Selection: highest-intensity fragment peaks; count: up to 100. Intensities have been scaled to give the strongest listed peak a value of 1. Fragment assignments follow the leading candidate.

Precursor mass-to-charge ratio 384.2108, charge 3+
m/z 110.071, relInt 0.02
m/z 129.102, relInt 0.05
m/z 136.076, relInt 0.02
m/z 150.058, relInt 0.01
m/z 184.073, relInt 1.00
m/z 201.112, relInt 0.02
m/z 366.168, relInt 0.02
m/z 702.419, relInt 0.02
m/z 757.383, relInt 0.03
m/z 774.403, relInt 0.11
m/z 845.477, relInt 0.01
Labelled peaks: 150.058 (y1 +M), 774.403 (b6), 757.383 (b6-NH3)
Hits: {"RRMKSDVKM": "90%"}
Modifications: none | Explained intensity: 11% | Protein match: DNA excision repair protein ERCC-6 (ERCC6, Q03468) | Position in protein: 744-752 | Protein's organism: Homo sapiens | Observed mass: 1149.611 Da | Residues whose order the peaks leave open: R1-D6, V7-K8

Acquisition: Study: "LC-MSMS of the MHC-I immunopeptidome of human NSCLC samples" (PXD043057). Derived from Homo sapiens. Sample conditions: material: lung tumor tissue; clinical group: non-small cell lung carcinoma; extract: MHC class I immunoprecipitation (W6/32), eluted peptides. The spectra come from peptides that were not subjected to protease digestion. Note that the instrument was orbitrap.